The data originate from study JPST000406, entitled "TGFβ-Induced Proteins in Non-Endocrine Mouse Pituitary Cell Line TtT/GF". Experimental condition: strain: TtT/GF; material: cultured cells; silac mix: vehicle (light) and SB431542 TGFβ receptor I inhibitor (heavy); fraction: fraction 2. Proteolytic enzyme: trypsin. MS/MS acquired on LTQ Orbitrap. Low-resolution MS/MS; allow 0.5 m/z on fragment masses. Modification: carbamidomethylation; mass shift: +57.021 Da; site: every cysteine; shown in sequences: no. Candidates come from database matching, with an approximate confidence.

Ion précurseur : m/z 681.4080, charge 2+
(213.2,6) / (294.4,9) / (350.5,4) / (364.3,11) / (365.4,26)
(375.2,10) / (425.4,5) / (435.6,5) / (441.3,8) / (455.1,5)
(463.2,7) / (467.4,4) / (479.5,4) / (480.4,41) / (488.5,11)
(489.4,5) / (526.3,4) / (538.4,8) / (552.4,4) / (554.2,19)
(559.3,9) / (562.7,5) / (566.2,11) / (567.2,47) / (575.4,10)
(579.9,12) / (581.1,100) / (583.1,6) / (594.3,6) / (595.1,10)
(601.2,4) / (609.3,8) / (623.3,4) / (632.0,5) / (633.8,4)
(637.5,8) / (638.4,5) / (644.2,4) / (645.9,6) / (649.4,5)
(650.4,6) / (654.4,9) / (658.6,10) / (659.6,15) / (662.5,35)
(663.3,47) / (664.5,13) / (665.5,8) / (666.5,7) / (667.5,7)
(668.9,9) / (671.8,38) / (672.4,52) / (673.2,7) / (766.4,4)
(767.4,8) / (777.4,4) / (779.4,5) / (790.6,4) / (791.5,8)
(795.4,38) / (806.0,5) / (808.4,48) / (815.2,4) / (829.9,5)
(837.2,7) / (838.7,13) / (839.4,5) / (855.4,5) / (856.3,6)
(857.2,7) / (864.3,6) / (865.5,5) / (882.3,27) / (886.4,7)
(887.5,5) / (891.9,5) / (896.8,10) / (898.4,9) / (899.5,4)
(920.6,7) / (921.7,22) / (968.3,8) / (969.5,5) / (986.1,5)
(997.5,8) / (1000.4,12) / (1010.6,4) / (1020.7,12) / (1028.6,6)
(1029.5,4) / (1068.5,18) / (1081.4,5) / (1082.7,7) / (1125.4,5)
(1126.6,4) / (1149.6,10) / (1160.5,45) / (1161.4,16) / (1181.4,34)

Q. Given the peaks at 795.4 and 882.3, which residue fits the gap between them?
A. Here the gap is 86.9, a match for serine (S) with its residue mass of 87.0.

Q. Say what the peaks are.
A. 365.4 y3; 480.4 y4; 567.2 y5; 808.4 y7; 921.7 y8; 1020.7 y9; 1149.6 y10; 575.4 y10²⁺; 213.2 b2; 441.3 b4; 554.2 b5; 795.4 b7; 882.3 b8; 997.5 b9; 1068.5 b10; 1181.4 b11; 463.2 y4-NH3; 777.4 b7-H2O; 526.3 a5; 672.4 precursor-H2O²⁺

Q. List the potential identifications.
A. VLEVLQLSDALR[Label:13C(6)]
Assignment confidence: very strong

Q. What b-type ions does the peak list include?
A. b2, b4, b5, b7, b8, b9, b10 and b11.

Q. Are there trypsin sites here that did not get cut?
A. No site was missed.

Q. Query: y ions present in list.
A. y3, y4, y5, y7, y8, y9 and y10.